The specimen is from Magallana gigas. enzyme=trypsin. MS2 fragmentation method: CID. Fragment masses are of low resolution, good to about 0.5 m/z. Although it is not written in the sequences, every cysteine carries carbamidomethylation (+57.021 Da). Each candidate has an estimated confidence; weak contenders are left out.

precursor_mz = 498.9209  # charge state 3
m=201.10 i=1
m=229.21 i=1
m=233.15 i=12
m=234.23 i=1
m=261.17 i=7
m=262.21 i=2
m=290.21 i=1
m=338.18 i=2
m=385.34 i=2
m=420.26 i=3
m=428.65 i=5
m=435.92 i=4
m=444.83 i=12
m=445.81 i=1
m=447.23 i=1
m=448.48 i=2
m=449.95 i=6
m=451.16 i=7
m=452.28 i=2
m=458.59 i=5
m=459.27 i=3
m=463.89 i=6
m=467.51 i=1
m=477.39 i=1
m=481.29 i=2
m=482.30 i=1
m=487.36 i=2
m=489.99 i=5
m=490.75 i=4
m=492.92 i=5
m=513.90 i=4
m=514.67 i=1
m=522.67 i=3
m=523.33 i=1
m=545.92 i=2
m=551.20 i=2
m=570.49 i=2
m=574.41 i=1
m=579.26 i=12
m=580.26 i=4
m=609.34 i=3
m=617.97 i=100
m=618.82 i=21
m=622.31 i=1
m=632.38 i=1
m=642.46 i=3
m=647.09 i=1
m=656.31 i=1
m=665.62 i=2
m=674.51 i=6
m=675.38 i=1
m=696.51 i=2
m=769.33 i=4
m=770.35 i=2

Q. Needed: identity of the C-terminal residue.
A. It is arginine (R).

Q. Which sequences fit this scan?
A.
- FLSGHNPYQLYR | 99%

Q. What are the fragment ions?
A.
451.16 → y3
579.26 → y4
420.26 → y6++
545.92 → y8++
617.97 → y10++
674.51 → y11++
261.17 → b2
458.59 → b8++
522.67 → b9++
233.15 → a2
452.28 → y3 M+1
580.26 → y4 M+1